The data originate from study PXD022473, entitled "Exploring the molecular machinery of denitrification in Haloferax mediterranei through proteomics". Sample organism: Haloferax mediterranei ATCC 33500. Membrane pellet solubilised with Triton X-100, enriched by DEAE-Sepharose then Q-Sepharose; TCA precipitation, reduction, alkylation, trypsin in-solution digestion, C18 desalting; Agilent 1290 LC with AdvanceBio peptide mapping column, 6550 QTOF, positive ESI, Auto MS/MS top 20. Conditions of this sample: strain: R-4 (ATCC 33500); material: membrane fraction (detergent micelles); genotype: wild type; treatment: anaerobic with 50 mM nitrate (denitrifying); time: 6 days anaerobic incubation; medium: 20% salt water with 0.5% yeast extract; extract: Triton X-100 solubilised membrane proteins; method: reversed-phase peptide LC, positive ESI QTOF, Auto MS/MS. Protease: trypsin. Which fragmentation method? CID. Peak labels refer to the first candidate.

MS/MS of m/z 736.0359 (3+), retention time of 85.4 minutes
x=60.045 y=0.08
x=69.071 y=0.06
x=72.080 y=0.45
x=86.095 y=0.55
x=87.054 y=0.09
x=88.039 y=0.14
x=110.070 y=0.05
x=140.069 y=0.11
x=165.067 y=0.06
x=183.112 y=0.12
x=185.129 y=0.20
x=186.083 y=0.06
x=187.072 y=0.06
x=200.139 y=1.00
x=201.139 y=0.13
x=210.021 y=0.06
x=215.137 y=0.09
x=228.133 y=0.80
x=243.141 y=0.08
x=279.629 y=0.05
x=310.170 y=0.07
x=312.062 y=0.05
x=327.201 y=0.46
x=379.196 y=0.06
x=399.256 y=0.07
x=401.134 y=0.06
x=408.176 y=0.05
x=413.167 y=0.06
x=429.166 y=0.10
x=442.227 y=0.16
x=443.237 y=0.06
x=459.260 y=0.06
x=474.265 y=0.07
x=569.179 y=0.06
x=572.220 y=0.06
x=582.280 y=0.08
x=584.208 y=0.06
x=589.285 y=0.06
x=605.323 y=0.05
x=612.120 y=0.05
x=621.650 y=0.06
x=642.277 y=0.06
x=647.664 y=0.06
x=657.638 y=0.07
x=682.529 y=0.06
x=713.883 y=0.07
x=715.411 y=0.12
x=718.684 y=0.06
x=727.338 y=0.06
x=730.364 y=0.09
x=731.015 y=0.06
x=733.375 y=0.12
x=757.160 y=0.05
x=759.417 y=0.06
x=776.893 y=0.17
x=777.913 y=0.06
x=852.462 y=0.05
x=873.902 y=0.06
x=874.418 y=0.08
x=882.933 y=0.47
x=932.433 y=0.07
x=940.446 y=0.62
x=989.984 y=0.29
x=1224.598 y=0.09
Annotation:
mz,ion
60.045,immonium S
72.080,immonium V
86.095,immonium L/I
87.054,a1+
88.039,immonium D
110.070,immonium H
185.129,int IA
187.072,int AD
200.139,a2+
201.139,a2+ M+1
228.133,b2+
327.201,b3+
442.227,b4+
474.265,y4+
715.411,y7+
733.375,y13++
776.893,y14++
852.462,y8+
874.418,y16-NH3++
882.933,y16++
940.446,y17++
989.984,y18++
1224.598,y11+
Likeliest peptide: NLVDPDSQIADWHAAVEGLR
Chance of being right: 0.90
Close rivals: none
Elemental formula: C96H148N28O32 | Calculated monoisotopic mass: 2205.0814 Da | Precursor error: +2.0 ppm | Backbone bonds with an ion: 9 of 19